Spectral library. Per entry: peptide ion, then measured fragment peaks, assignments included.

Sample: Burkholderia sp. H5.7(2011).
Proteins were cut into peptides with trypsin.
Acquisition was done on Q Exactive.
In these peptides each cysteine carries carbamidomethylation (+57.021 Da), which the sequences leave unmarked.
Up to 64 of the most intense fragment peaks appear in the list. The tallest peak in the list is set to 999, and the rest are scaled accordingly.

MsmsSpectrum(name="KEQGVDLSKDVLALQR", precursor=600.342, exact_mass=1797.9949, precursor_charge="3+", MZ=np.array([129.0665, 129.1026, 136.0760, 143.0817, 147.1130, 159.0920, 169.0972, 173.1288, 175.1194, 185.1653, 199.1078, 201.1237, 213.1602, 216.1350, 229.1185, 240.1350, 258.1091, 272.1643, 303.1778, 328.1875, 368.1924, 371.2412, 412.2185, 416.2668, 464.7547, 471.7919, 487.3003, 513.2713, 513.7770, 541.7797, 542.2835, 550.7836, 557.3072, 571.8532, 586.3185, 594.6661, 628.3396, 629.3470, 639.3111, 640.2983, 657.3216, 699.4536, 707.4025, 757.3865, 758.3870, 762.4375, 762.9254, 770.4052, 771.4279, 814.4794, 826.9608, 830.4420, 835.9583, 857.4345, 871.4814, 928.4894, 942.5740, 985.5020, 986.4995, 1025.5432, 1026.5475, 1029.6075, 1184.6184, 1257.7179]), abundance=np.array([60, 999, 181, 56, 81, 59, 66, 599, 179, 414, 59, 559, 128, 133, 120, 149, 54, 151, 66, 204, 57, 136, 91, 124, 55, 88, 479, 120, 137, 70, 144, 224, 84, 89, 86, 101, 148, 215, 60, 63, 211, 356, 135, 137, 271, 78, 143, 83, 96, 679, 68, 62, 127, 127, 123, 73, 127, 139, 486, 151, 271, 146, 70, 55]), ion=["", "", "", "", "", "", "", "", "y(1)", "", "", "", "", "", "", "b(2)-H2O", "", "", "y(2)", "int(VDL)", "b(3)-H2O", "", "", "y(3)", "", "y(8)++", "y(4)", "", "", "b(10)-H2O++", "", "b(10)++", "", "y(10)++", "", "precursor-NH3+++", "", "", "b(6)-H2O", "b(6)-NH3", "b(6)", "y(6)", "y(13)++", "", "", "y(14)-H2O++", "y(14)-NH3++", "b(7)", "", "y(7)", "y(15)-H2O++", "", "y(15)++", "b(8)", "", "", "y(8)", "", "", "", "", "y(9)", "", "y(11)"])
Reliability: 0.99